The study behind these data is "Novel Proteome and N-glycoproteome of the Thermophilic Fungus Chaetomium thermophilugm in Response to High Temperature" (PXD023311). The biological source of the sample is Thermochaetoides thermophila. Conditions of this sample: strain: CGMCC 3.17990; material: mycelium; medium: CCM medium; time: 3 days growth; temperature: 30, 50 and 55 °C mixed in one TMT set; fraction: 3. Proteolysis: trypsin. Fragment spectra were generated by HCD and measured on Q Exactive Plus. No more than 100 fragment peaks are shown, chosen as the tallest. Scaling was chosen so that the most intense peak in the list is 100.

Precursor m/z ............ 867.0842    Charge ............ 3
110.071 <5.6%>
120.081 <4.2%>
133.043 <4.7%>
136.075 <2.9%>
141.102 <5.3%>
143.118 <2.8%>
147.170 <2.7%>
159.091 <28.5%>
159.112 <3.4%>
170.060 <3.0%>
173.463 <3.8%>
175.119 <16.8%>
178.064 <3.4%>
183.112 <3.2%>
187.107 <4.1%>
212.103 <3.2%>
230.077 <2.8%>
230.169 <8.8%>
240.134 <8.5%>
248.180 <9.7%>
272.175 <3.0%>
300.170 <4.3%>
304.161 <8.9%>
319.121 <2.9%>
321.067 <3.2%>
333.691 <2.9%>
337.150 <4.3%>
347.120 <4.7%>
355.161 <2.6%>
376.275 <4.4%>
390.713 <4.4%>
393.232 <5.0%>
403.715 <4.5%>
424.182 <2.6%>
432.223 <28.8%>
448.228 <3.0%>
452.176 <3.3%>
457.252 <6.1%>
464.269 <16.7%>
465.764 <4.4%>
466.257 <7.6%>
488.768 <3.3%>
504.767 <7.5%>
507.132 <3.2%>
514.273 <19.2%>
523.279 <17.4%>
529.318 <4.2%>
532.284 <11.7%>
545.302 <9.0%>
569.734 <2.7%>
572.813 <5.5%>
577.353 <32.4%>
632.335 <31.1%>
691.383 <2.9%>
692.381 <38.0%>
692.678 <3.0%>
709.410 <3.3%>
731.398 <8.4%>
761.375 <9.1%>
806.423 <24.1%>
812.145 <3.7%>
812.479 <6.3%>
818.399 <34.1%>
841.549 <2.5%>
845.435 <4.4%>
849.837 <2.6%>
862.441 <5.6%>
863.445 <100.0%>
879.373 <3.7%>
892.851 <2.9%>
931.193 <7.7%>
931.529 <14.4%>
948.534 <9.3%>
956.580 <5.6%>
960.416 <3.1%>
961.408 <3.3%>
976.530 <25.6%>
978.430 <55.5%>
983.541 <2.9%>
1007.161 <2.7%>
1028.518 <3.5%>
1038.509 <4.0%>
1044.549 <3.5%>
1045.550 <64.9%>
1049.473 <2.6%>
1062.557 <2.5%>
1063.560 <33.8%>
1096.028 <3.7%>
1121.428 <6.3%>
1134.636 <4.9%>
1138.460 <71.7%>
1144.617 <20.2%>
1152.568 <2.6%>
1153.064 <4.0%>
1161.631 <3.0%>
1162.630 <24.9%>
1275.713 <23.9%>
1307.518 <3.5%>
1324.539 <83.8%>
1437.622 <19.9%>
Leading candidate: [+229.1629]-YAIDNGISVIWC[+57.0215]C[+57.0215]GESLQER
Match confidence: 0.99
Chemical formula: C109[13C]4H176N29[15N]O36S2
Calculated monoisotopic mass: 2598.2409 Da
Explained intensity: 75%
Bonds covered: 19 of 19
Protein: Triosephosphate isomerase (CTHT_0025650, G0S613)
Organism: Chaetomium thermophilum
Neutral mass: 2598.231 Da
Order taken from the database: none
Fragment matches: b6 = 863.445, y10 = 1324.539, y9 = 1138.460, b8-H2O = 1045.550, y8 = 978.430, b4 = 692.381, y7 = 818.399, b8 = 1063.560, b3 = 577.353, y5 = 632.335, y3 = 432.223, imm W = 159.091, b7 = 976.530, b9 = 1162.630, b5 = 806.423, b10 = 1275.713, b9-H2O = 1144.617, y11 = 1437.622, y1 = 175.119, b2 = 464.269, a7 = 948.534, y6 = 761.375, y4 = 545.302, y2 = 304.161, intact tag = 230.169, y9-NH3 = 1121.428, b1 = 393.232, a9 = 1134.636, imm C(cam) = 133.043, b6-H2O = 845.435, int IW = 300.170, int SV = 187.107, y10-NH3 = 1307.518, int SV-CO = 159.112, y8-NH3 = 961.408, int C[+57.0215]C[+57.0215] = 321.067, int C[+57.0215]C[+57.0215]GE = 507.132, y8-H2O = 960.416, int IW-CO = 272.175, imm Y = 136.075, int DN = 230.077, y9^2 = 569.734